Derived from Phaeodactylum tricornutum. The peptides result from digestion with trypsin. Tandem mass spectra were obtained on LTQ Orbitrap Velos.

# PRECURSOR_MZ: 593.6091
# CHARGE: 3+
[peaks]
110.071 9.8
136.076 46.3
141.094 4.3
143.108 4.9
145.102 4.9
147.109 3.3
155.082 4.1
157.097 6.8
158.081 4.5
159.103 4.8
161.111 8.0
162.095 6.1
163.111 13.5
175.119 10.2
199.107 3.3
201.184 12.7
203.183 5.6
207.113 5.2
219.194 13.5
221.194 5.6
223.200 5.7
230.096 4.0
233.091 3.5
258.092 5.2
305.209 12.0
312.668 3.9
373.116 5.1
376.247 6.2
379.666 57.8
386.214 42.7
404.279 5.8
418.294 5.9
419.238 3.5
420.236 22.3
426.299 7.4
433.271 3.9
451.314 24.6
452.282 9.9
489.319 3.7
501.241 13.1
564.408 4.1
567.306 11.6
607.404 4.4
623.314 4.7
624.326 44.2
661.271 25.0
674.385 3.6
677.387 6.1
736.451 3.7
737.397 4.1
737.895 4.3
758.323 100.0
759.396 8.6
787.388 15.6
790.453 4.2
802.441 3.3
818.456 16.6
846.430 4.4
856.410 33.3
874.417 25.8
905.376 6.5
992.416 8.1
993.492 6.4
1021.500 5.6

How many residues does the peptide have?
A total of 13 residues.

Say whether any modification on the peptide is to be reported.
Yes, it carries an iTRAQ 8-plex tag on the N-terminus and carbamidomethylation on C8.

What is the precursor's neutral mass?
Subtract 1.00728 from the m/z and multiply the result by 3: 1777.805 Da.

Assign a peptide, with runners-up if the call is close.
1. (itraq8)-DFGYSFPC(cam)DGPGR: 0.99

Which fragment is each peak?
imm Y 136.076; internal-GP 155.082; y1+ 175.119; internal-PC(cam)-CO 230.096; internal-PC(cam) 258.092; tag ion 305.209; internal-PC(cam)D 373.116; y7++ 379.666; y4+ 386.214; b1+ 420.236; y5+ 501.241; b2+ 567.306; b3+ 624.326; y6+ 661.271; y7+ 758.323; a4+ 759.396; b4+ 787.388; a5+ 846.430; b5-H2O+ 856.410; b5+ 874.417; y8+ 905.376; y9+ 992.416; a6+ 993.492; b6+ 1021.500

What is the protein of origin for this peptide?
Photosystem I P700 chlorophyll a apoprotein A2 (psaB, A0T0M7), residues 551 to 563.

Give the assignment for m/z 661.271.
m/z 661.271 represents y6+, namely the last 6 residues (CDGPGR), charge 1+.

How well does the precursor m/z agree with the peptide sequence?
Calc. m/z 593.6085, error +1.0 ppm.

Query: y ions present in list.
y1, y4, y5, y6, y7, y8 and y9.